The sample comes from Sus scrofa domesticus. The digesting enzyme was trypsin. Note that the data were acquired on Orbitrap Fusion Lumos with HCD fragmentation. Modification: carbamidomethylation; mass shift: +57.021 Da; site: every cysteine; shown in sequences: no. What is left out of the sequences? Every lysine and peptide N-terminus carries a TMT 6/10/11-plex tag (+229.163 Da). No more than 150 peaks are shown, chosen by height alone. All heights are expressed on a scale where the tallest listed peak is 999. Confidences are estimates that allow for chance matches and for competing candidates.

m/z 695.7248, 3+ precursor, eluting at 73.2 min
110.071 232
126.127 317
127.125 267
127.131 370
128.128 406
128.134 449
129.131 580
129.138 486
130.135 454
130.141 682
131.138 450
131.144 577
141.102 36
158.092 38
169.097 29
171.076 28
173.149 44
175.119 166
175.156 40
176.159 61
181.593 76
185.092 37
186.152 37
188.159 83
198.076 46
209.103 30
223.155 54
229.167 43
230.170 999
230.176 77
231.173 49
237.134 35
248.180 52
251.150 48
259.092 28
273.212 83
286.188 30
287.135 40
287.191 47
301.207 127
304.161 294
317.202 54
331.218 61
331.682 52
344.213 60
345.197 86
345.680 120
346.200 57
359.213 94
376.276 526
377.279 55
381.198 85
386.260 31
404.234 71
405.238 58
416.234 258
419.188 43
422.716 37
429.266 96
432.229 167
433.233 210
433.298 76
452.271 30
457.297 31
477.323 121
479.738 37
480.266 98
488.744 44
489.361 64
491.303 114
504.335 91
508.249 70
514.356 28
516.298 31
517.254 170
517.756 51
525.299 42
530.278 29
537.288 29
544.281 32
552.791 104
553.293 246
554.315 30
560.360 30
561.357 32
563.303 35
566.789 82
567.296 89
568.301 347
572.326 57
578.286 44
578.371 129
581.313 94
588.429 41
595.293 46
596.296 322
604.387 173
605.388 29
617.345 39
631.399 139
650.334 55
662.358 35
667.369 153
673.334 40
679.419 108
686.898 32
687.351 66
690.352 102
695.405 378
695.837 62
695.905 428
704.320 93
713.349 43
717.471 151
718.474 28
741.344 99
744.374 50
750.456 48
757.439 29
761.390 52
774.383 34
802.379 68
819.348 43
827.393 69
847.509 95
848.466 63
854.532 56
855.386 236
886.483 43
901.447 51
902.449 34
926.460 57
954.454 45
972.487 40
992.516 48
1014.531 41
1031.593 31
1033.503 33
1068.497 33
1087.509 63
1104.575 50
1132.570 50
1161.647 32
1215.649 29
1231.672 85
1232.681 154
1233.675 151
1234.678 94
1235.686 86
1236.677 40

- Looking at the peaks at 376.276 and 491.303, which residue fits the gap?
  Gap of 115.027 observed, consistent with residue mass 115.027 for aspartate (D).

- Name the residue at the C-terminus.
  It is lysine (K).

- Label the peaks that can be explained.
  376.276 y1; 491.303 y2; 604.387 y3; 717.471 y4; 854.532 y5; 301.207 b1; 416.234 b2; 553.293 b3; 690.352 b4; 345.680 b4(2+); 761.390 b5; 381.198 b5(2+); 488.744 b7(2+); 1033.503 b8; 517.254 b8(2+); 1132.570 b9; 566.789 b9(2+); 422.716 b6-H2O(2+); 479.738 b7-H2O(2+); 508.249 b8-H2O(2+); 273.212 a1; 525.299 a3; 662.358 a4; 1104.575 a9; 287.135 ATN internal; 110.071 immonium H; 230.170 tag ion; 126.127 reporter; 127.125 reporter; 127.131 reporter; 128.128 reporter; 128.134 reporter; 129.131 reporter; 129.138 reporter; 130.135 reporter; 130.141 reporter; 131.138 reporter; 131.144 reporter; 231.173 tag ion M+1; 377.279 y1 M+1; 517.756 b8(2+) M+1; 567.296 b9(2+) M+1; 605.388 y3 M+1; 718.474 y4 M+1

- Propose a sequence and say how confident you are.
  ADHHATNGVVHLIDK
Assignment confidence: secure
Likely interfering peptide: EGQEEVLK (2+), giving 489.361 y2; 588.429 y3; 673.334 b4; 802.379 b5; 901.447 b6; 1014.531 b7; 1031.593 y7